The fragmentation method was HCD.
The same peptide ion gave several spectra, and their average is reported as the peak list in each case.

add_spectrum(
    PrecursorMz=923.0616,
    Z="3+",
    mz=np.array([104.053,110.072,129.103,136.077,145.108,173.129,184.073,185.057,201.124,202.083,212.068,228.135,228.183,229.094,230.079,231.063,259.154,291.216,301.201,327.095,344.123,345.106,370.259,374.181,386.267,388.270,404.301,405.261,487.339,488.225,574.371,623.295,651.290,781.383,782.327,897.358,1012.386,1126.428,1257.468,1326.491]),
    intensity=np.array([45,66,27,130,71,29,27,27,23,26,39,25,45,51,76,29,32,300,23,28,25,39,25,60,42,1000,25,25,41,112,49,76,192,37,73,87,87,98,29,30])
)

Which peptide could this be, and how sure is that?
[+144.1021]-NDNYMDDNMSIDDNDNYSVPK[+144.1021]
Confidence: almost certain

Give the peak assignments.
388.270 y2+; 291.216 y1+; 651.290 b4+; 136.077 imm. Y; 488.225 b3+; 1126.428 b8+; 897.358 b6+; 1012.386 b7+; 623.295 a4+; 230.079 int DN; 782.327 b5+; 145.108 cleaved tag; 374.181 b2+; 574.371 y4+; 104.053 imm. M; 487.339 y3+; 345.106 int DDN; 259.154 b1+; 1326.491 b10-H2O+; 231.063 int DD; 1257.468 b9+; 173.129 int SI-CO; 202.083 int DN-CO; 370.259 y2-H2O+; 344.123 int NDN; 201.124 int SI

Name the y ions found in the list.
y1, y2, y3 and y4.